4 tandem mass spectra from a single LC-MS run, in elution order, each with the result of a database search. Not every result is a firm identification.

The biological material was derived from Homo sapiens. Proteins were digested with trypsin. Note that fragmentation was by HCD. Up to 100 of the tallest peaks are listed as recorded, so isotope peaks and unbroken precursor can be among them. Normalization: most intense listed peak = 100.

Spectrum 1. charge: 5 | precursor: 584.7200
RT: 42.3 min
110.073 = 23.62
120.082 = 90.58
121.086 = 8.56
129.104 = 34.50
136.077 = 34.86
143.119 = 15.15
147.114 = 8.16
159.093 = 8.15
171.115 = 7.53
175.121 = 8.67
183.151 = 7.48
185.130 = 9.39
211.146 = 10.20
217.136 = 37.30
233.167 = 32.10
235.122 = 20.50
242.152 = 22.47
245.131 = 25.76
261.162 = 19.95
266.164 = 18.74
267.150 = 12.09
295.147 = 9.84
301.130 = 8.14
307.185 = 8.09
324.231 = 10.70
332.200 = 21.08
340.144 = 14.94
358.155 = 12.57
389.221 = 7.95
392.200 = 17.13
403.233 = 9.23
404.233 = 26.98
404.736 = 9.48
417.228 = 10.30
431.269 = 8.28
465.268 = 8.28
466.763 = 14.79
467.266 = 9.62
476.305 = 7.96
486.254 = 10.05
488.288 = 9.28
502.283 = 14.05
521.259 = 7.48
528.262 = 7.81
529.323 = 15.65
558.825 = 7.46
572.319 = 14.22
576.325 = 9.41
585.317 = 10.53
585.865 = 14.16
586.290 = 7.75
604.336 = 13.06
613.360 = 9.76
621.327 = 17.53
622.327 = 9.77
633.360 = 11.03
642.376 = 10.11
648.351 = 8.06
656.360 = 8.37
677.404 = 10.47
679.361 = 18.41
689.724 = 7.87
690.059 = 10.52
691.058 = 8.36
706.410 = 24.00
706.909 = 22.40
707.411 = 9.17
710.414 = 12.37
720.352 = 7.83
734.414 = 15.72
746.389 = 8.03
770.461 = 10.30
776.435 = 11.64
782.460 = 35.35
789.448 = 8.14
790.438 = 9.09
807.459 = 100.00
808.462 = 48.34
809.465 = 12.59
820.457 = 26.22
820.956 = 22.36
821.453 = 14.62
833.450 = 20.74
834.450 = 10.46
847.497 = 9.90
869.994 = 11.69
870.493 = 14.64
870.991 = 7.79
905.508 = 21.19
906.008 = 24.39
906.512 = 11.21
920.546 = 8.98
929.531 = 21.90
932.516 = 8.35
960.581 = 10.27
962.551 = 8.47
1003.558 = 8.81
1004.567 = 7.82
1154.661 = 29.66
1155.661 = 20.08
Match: MKTSASPFFLAVGYHKPHIPFRYPK (confidence 90%)
Calculated monoisotopic mass: 2918.5418 Da
Share of listed intensity explained: 47%
Bond coverage: 8 of 24
Protein match: Iduronate 2-sulfatase (IDS, P22304)
Position in protein: 212-236
Annotation:
immonium H: 110.07
immonium F: 120.08
immonium F 13C: 121.09
y1-H2O: 129.10
immonium Y: 136.08
y1: 147.11
int(FLA): 332.20
int(GYH): 358.16
y3-H2O: 389.22
int(PFF): 392.20
y6^2: 404.23
y6^2 13C: 404.74
int(RYP): 417.23
int(FLAV): 431.27
int(KPHI): 476.31
int(GYHK): 486.25
int(PFFLA): 576.33
y10-NH3^2: 633.36
y11^2: 710.41
y6-NH3: 790.44
y6: 807.46
y6 13C: 808.46
y6 13C2: 809.47
y13^2: 820.46
y13^2 13C: 820.96
y13^2 13C2: 821.45
y14^2: 869.99
y14^2 13C: 870.49
y14^2 13C2: 870.99
y15^2: 905.51
y15^2 13C: 906.01
y15^2 13C2: 906.51
y7: 920.55
y9: 1154.66
y9 13C: 1155.66

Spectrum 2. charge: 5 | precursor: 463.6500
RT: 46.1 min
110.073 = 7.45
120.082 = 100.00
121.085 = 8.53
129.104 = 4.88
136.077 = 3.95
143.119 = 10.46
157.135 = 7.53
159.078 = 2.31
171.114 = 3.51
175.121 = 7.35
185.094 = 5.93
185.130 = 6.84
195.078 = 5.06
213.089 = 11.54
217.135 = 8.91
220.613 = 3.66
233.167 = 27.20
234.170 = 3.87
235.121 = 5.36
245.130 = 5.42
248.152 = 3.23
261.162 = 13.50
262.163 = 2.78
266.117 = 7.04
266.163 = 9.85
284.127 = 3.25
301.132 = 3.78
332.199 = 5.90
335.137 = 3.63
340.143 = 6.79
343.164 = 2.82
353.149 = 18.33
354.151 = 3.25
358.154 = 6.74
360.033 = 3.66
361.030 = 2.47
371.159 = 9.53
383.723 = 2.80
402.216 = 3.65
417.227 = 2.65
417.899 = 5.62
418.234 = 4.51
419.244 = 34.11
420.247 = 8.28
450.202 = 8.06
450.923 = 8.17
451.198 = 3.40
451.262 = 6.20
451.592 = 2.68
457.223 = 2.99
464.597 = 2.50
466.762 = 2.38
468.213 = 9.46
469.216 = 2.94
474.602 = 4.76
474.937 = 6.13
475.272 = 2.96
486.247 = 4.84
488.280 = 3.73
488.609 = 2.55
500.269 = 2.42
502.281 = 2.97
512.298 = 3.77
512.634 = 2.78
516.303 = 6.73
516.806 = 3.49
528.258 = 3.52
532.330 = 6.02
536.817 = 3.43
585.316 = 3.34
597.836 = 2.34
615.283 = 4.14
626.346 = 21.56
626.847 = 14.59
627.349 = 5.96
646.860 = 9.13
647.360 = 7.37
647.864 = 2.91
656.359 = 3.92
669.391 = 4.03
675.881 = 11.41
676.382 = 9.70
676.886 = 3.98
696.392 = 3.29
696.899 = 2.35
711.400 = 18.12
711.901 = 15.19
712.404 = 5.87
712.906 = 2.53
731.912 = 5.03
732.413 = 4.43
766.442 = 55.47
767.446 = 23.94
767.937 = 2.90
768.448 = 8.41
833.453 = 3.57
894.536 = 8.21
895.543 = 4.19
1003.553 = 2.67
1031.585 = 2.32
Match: [Acetyl]-TSASPFFLAVGYHKPHIPFR (confidence 90%)
Calculated monoisotopic mass: 2313.2059 Da
Share of listed intensity explained: 80%
Bond coverage: 12 of 19
Protein match: Iduronate 2-sulfatase (IDS, P22304)
Position in protein: 214-233
Annotation:
immonium H: 110.07
immonium F: 120.08
immonium F 13C: 121.09
immonium Y: 136.08
int(AV-CO): 143.12
int(LA-CO): 157.14
int(SA): 159.08
int(AV): 171.11
y1: 175.12
int(SP): 185.09
int(LA): 185.13
b2-H2O: 213.09
int(PF-CO): 217.14
int(FL-CO): 233.17
int(FL-CO) 13C: 234.17
int(PH): 235.12
int(PF): 245.13
int(FL): 261.16
int(FL) 13C: 262.16
int(HK): 266.16
b3-H2O: 284.13
int(YH): 301.13
int(FLA): 332.20
int(SASP): 343.16
int(GYH): 358.15
b4-H2O: 371.16
y6^2: 383.72
y3-NH3: 402.22
y10^3: 417.90
y10^3 13C: 418.23
y3: 419.24
y3 13C: 420.25
y11^3: 450.92
int(VGYH): 457.22
b5-H2O: 468.21
b5-H2O 13C: 469.22
y12^3: 474.60
y12^3 13C: 474.94
y12^3 13C2: 475.27
int(GYHK): 486.25
y13^3: 512.30
y13^3 13C: 512.63
y8^2: 516.30
y8^2 13C: 516.81
y4: 532.33
y9^2: 597.84
b6-H2O: 615.28
y10^2: 626.35
y10^2 13C: 626.85
y10^2 13C2: 627.35
y5: 669.39
y11^2: 675.88
y11^2 13C: 676.38
y11^2 13C2: 676.89
y12^2: 711.40
y12^2 13C: 711.90
y12^2 13C2: 712.40
y12^2 13C3: 712.91
y6: 766.44
y6 13C: 767.45
y13^2: 767.94
y6 13C2: 768.45
y7: 894.54
y7 13C: 895.54

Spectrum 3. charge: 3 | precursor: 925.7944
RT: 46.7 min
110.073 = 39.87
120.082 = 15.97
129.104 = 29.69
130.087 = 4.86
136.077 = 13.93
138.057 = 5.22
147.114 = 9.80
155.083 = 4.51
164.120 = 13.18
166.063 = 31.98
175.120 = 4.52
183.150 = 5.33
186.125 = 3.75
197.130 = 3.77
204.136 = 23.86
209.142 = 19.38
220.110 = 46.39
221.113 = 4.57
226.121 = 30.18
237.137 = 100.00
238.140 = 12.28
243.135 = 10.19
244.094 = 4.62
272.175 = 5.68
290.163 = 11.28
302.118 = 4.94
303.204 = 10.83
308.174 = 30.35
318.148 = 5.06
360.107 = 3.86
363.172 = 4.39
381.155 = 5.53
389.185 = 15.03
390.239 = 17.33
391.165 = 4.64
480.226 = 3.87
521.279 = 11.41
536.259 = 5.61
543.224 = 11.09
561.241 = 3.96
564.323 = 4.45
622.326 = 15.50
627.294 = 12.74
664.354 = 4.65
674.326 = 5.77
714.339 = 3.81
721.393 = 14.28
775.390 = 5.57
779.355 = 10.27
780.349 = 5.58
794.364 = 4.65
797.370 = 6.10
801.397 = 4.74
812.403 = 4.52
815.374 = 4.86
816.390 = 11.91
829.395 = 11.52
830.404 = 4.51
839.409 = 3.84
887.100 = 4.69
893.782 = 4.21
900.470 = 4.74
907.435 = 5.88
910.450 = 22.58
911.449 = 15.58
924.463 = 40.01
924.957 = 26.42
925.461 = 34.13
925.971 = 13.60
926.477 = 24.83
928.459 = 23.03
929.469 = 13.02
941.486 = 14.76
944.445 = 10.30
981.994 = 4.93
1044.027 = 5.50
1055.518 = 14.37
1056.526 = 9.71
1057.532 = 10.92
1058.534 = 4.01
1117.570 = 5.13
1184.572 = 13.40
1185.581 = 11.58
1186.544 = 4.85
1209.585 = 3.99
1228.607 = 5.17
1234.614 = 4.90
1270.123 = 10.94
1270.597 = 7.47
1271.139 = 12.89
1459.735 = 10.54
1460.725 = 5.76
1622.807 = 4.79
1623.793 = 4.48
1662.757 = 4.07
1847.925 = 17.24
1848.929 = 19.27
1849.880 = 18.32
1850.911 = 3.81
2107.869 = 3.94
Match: VHAGN[Deamidated]FSTIPQYFKENGYVTMSVGK (confidence 99%)
Calculated monoisotopic mass: 2774.3374 Da
Share of listed intensity explained: 59%
Bond coverage: 18 of 24
Protein match: Iduronate 2-sulfatase (IDS, P22304)
Position in protein: 111-135
Annotation:
immonium H: 110.07
immonium F: 120.08
y1-H2O: 129.10
y1-NH3: 130.09
immonium Y: 136.08
y1: 147.11
y2-H2O: 186.13
y2: 204.14
a2: 209.14
int(PQ): 226.12
b2: 237.14
b2 13C: 238.14
int(EN): 244.09
b3-H2O: 290.16
y3: 303.20
b3: 308.17
int(MSV): 318.15
int(HAGN[Deamidated]): 381.16
int(PQY): 389.19
y4: 390.24
int(AGN[Deamidated]F): 391.17
b5: 480.23
y5: 521.28
int(PQYF): 536.26
y6: 622.33
b6: 627.29
int(PQYFK): 664.35
y7: 721.39
b8-H2O: 797.37
b8: 815.37
a9: 900.47
b9-H2O: 910.45
b9-H2O 13C: 911.45
b9: 928.46
b9 13C: 929.47
y9: 941.49
y10: 1055.52
y10 13C: 1056.53
y10 13C2: 1057.53
y10 13C3: 1058.53
y11: 1184.57
y11 13C: 1185.58
y22^2: 1234.61
y23^2: 1270.12
y13: 1459.74
y14: 1622.81
y16: 1847.93
y16 13C: 1848.93

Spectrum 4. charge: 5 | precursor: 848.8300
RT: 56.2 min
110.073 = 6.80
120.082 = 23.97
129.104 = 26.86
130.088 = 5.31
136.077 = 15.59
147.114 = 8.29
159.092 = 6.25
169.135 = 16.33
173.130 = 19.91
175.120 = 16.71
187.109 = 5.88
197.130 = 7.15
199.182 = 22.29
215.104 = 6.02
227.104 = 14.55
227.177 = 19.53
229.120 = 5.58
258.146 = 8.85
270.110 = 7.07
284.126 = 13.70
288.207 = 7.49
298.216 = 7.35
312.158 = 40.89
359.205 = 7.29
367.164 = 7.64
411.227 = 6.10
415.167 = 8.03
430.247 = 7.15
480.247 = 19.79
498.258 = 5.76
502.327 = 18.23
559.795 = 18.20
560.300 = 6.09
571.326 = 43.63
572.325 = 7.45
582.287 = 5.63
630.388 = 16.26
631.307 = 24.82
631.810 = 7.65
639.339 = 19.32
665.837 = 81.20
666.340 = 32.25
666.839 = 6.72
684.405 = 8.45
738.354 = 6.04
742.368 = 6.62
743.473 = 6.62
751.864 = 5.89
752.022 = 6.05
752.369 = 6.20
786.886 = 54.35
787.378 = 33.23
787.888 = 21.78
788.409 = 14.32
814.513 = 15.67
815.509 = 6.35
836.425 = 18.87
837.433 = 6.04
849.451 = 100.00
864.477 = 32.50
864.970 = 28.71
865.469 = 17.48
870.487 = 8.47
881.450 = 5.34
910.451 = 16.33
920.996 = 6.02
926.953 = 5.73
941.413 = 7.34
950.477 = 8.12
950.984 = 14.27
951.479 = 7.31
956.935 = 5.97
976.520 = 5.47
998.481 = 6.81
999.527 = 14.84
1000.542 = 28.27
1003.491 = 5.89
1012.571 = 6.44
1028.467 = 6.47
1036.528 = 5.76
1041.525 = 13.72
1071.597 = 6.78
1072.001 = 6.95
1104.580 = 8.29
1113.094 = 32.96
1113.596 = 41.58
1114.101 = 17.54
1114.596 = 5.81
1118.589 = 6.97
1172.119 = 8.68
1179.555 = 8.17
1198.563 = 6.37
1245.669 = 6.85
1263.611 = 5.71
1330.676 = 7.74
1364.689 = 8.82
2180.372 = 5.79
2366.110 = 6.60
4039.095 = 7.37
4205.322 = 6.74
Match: GPDGELHAN[Deamidated]LLC[Carbamidomethyl]PVDVLDVPEGTLPDKQSTEQAIQLLEK (confidence 55%); or GPDGELHANLLC[Carbamidomethyl]PVDVLDVPEGTLPDKQSTEQAIQLLEK picked at isotope +1 (confidence 30%)
Protein match: Iduronate 2-sulfatase (IDS, P22304)
Position in protein: 173-211
Annotation (top candidate):
immonium H: 110.07
y1-H2O: 129.10
y1-NH3: 130.09
y1: 147.11
y2-H2O: 258.15
b3: 270.11
y4: 502.33
y5: 630.39
y6: 743.47
y7: 814.51
y38^5: 837.43
y15^2: 864.48
y16^2: 921.00
y28^3: 1041.53
y9: 1071.60
y20-NH3^2: 1104.58
y20^2: 1113.09
y20^2 13C: 1113.60
y20^2 13C2: 1114.10
y20^2 13C3: 1114.60